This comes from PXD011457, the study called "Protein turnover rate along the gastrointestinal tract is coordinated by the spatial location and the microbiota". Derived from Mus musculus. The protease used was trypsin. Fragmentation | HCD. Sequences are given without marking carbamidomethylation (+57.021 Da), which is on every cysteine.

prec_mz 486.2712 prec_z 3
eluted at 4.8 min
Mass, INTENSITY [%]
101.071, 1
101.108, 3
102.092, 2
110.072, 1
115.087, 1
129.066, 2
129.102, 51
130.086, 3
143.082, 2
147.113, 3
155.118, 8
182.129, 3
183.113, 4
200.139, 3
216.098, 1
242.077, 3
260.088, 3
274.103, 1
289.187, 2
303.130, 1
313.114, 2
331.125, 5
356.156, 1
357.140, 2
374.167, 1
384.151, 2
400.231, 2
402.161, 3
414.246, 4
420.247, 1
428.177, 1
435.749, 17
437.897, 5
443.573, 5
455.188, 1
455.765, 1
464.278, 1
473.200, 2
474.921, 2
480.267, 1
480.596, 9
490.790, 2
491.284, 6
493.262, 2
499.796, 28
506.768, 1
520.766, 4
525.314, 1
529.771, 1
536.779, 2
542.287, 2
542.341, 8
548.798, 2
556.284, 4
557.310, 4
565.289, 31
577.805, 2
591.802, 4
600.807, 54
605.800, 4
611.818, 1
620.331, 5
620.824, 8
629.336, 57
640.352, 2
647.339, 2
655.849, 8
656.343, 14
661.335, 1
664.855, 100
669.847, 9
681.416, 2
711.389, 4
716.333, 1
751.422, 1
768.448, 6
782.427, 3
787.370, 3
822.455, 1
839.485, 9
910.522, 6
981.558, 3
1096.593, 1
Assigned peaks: 147.11 y1 +K | 289.19 y3 +AA | 542.34 y5 +PR | 464.28 y9^2 | 499.80 y10^2 +A | 557.31 y11^2 +D | 629.34 y13^2 +GS | 664.86 y14^2 +A | 443.57 y14^3 | 200.14 b2 +KA | 620.33 b13^2 | 655.85 b14^2 +A | 129.10 y1-H2O | 130.09 y1-NH3 | 525.31 y5-NH3 | 681.42 y6-NH3 | 768.45 y7-NH3 | 839.49 y8-NH3 | 420.25 y8-NH3^2 | 910.52 y9-NH3 | 455.77 y9-NH3^2 | 981.56 y10-NH3 | 490.79 y10-H2O^2 | 491.28 y10-NH3^2 | 1096.59 y11-NH3 | 548.80 y11-NH3^2 | 620.82 y13-NH3^2 | 656.34 y14-NH3^2 | 182.13 b2-H2O | 183.11 b2-NH3 | 611.82 b13-NH3^2 | 647.34 b14-NH3^2 | 101.11 a1 | 480.27 precursor-H2O^3 | 480.60 precursor-NH3^3 | 101.07 internal-AG-CO | 115.09 internal-AA-CO | 129.07 internal-AG | 143.08 internal-AA | 216.10 internal-AGS | 242.08 internal-GSD-H2O | 260.09 internal-GSD | 274.10 internal-SDA | 331.13 internal-AGSD
Best hit: KAGSDAAASRPRAAK
Probability correct: 0.99
Mods: none | Chemical formula: C59H105N23O20 | Precursor mass error: +0.8 ppm | Share of listed intensity explained: 66% | Cleavages seen: 9 of 14 | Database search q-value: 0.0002 | Measured neutral mass: 1455.792 Da | Order taken from the database: G3-S4, A7-R10, P11-R12